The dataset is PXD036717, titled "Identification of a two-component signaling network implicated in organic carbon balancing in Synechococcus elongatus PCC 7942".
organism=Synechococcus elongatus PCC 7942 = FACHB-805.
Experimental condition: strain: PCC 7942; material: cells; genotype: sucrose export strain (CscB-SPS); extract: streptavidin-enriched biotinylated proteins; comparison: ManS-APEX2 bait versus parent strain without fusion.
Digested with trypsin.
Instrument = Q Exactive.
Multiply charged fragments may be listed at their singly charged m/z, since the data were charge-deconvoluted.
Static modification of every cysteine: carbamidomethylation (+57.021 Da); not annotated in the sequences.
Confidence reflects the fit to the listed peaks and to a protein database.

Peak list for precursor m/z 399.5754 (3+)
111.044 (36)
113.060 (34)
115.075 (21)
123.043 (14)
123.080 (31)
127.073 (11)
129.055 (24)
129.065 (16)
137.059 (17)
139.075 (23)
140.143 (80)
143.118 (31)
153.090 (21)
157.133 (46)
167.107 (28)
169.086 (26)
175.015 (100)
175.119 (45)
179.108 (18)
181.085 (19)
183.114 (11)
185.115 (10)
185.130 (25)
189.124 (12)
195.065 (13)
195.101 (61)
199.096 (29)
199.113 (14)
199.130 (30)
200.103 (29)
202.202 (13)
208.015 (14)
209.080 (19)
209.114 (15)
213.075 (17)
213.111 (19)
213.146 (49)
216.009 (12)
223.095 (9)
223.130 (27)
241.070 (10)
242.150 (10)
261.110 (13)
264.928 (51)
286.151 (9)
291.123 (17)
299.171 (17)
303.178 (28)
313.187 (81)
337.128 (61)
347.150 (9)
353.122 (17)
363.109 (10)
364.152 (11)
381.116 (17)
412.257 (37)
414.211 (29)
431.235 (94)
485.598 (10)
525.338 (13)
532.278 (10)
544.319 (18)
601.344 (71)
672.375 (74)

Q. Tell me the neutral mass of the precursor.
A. 1195.704 Da, where the mass equals 3 times (m/z − 1.00728).

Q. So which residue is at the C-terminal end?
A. The residue is arginine (R).

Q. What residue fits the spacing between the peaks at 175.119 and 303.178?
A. The interval measures 128.059 and matches glutamine (Q), residue mass 128.059.

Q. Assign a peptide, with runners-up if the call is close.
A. LAQVLAGLQQR (confidence 0.99)

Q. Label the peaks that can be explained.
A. 175.119 is y(1) +R | 303.178 is y(2) +Q | 431.235 is y(3) +Q | 544.319 is y(4) +L | 601.344 is y(5) +G | 672.375 is y(6) +A | 185.130 is b(2) +LA | 313.187 is b(3) +Q | 412.257 is b(4) +V | 525.338 is b(5) +L | 286.151 is y(2)-NH3 | 414.211 is y(3)-NH3 | 157.133 is a(2) | 242.150 is int(LAG) | 299.171 is int(AQV)

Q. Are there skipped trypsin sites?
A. Count: 0.

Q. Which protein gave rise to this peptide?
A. ATP synthase gamma chain (atpG, Q31RF0), residues 49 to 59; it is shared, with other genes numbering 1.